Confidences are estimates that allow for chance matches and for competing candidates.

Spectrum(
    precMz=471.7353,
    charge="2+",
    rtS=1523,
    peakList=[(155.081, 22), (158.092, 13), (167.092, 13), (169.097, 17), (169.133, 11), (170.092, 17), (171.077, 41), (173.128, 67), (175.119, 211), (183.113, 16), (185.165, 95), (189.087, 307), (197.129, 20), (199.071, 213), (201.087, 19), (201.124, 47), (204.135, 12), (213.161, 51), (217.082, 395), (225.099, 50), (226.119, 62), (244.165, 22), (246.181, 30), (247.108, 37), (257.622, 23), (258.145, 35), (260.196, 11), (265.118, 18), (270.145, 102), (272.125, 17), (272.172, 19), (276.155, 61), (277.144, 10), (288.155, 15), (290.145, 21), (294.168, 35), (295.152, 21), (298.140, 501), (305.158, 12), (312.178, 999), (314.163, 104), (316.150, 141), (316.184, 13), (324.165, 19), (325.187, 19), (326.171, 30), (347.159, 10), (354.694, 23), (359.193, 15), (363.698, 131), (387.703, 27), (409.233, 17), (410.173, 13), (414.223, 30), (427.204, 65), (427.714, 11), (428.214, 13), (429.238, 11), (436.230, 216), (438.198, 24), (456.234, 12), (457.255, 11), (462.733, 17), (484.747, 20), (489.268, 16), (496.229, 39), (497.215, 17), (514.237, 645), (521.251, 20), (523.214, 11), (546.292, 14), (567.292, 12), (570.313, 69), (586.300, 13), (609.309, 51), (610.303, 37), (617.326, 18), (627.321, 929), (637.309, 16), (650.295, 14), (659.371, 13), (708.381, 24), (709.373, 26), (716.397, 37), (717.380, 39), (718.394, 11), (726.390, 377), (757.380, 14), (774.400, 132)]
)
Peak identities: y2 at 312.178, y5 at 627.321, y4 at 514.237, b3-H2O at 298.140, b2 at 217.082, y6 at 726.390, a2 at 189.087, b2-H2O at 199.071, y1 at 175.119, b3 at 316.150, y6^2 at 363.698, y5^2 at 314.163, int. VL-CO at 185.165, int. TV-CO at 173.128, y3 at 427.204, y5-H2O at 609.309, int. VL at 213.161, int. TV at 201.124, y4-H2O at 496.229, y2-H2O at 294.168, y7^2 at 414.223, y6-H2O at 708.381, y6-H2O^2 at 354.694, y4^2 at 257.622, y2-NH3 at 295.152, y4-NH3 at 497.215, precursor-H2O^2 at 462.733, int. TV-H2O at 183.113, a3 at 288.155, y1-NH3 at 158.092, y5-H2O^2 at 305.158, b4 at 429.238
Plausible peptides:
* DTVLSDHR [firm]
Modifications: none; Formula: C38H63N13O15; Theoretical neutral mass: 941.4567 Da; Precursor mass error: -0.6 ppm; Matched intensity: 77%; Bond coverage: 7 of 7; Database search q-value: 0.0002; Protein match: Large ribosomal subunit protein uL10 (rplJ, O67760); Location: 84-91; Protein's organism: Aquifex aeolicus; Neutral mass: 941.456 Da; Cleavage: one end was not made by the enzyme; Stretches of unproven order: none

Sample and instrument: This one is from Aquifex aeolicus. Sample details: strain: VF5; material: cells; medium: SME mineral medium with thiosulfate under H2/CO2; time: late exponential phase; extract: total protein extract (5% SDS), S-Trap digestion. Digested with trypsin. The measurements used Q Exactive as the mass spectrometer and HCD for fragmentation.